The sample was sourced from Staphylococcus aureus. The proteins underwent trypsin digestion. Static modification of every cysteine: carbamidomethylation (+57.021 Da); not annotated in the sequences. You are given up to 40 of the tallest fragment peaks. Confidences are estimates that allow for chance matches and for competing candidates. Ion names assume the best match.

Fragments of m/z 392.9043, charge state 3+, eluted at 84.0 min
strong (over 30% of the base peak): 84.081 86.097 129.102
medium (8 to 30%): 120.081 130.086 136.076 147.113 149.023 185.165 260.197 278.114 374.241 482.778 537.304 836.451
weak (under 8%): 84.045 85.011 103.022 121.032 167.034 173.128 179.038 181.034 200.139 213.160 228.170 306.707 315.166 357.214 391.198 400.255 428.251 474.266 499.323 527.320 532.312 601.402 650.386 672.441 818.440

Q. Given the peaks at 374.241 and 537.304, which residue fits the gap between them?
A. The gap comes to 163.063. The residue that fits is tyrosine (Y), residue mass 163.063.

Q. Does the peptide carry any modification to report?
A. No, nothing to report.

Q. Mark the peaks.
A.
| m/z | ion |
|---|---|
| 147.113 | y1 |
| 260.197 | y2 |
| 374.241 | y3 |
| 537.304 | y4 |
| 650.386 | y5 |
| 836.451 | y7 |
| 482.778 | y8++ |
| 532.312 | y9++ |
| 213.160 | b2 |
| 527.320 | b5 |
| 129.102 | y1-H2O |
| 130.086 | y1-NH3 |
| 357.214 | y3-NH3 |
| 818.440 | y7-H2O |
| 474.266 | y8-NH3++ |
| 185.165 | a2 |
| 499.323 | a5 |
| 228.170 | internal-VK |
| 278.114 | internal-YN |
| 315.166 | internal-KGE |
| 391.198 | internal-LYN |
| 428.251 | internal-KGEL |
| 84.045 | imm. E-H2O |
| 84.081 | imm. K-NH3 |
| 86.097 | imm. L/I |
| 136.076 | imm. Y |

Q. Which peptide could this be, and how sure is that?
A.
1. LVKGELYNIK	0.99